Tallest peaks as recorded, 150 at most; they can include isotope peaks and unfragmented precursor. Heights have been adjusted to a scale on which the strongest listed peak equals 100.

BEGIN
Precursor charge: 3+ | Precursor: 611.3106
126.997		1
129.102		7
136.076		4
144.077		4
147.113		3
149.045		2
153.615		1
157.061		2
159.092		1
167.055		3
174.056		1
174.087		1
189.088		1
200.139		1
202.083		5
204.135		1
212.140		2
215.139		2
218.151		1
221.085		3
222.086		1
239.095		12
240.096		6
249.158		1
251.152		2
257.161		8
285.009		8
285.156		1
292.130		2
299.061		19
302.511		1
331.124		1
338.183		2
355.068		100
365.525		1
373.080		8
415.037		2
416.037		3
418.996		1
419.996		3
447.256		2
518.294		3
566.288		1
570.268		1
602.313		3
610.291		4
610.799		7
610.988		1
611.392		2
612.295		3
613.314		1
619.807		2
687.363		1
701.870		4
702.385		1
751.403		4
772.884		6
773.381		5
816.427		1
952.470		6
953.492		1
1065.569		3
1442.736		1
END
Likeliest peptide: NSEVSLHIYD[Carbamidomethyl]VAAGTAK
Probability: 0.40
Fragment matches: y_1-H2O (129.10), imm Y (136.08), y_1 (147.11), a_2 (174.09), y_2-H2O (200.14), b_2 (202.08), y_2 (218.15), b_3 (331.12), y_5 (447.26), y_6 (518.29), y_13^2 (701.87), y_14^2 (751.40), y_9 (952.47), y_10 (1065.57)

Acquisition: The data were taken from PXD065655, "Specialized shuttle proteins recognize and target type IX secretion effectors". Biological source: Flavobacterium johnsoniae. Conditions of this sample: strain: CJ1827 (streptomycin-resistant derivative of ATCC 17061); material: cell lysate; medium: Casitone Yeast Extract (CYE); extract: anti-GFP co-immunoprecipitation after DSSO cross-linking. The proteins had been digested by trypsin. Instrument | Q Exactive Plus. Processing: isotope clusters collapsed and converted to charge 1; other peaks left as measured.